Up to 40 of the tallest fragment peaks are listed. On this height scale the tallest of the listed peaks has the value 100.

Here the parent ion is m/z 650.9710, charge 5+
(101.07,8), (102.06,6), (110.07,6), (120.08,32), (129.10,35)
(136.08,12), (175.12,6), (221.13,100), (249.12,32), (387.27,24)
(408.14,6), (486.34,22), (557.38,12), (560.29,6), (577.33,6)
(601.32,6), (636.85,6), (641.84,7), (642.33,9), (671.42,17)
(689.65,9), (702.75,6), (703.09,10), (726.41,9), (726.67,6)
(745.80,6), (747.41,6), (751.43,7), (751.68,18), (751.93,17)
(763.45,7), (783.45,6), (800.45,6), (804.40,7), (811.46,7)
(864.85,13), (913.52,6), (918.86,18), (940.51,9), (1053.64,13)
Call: TFTFYEDIKPLLEKGLIKGGSLENAVVIR [0.90]
Modifications: none
Molecular formula: C151H244N36O43
Theoretical neutral mass: 3249.8013 Da
Explained intensity: 61%
Bond coverage: 10 of 28
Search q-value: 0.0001
Protein match: Multifunctional fusion protein (lpxC, B2UNL5)
Residues: 190-218
Species: Akkermansia muciniphila
Ions assigned:
* 102.06 = E immonium
* 120.08 = F immonium
* 136.08 = Y immonium
* 175.12 = y(1)
* 221.13 = a(2)
* 249.12 = b(2)
* 387.27 = y(3)
* 408.14 = internal YED
* 486.34 = y(4)
* 557.38 = y(5)
* 671.42 = y(6)
* 702.75 = y(20)+++
* 703.09 = y(20)+++ 13C
* 763.45 = y(15)++
* 800.45 = y(7)
* 918.86 = y(25)+++
* 1053.64 = y(20)++

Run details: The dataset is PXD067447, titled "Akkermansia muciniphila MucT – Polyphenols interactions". organism=Akkermansia muciniphila ATCC BAA-835. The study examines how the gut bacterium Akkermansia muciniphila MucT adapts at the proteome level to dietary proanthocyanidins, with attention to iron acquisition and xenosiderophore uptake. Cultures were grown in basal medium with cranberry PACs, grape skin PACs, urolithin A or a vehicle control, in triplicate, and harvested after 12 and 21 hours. Experimental condition: strain: MucT (ATCC BAA-835); material: cells; medium: basal medium; treatment: vehicle control; time: 12 h. Digestion was done with trypsin. Data were collected with HCD fragmentation on Orbitrap Exploris 480.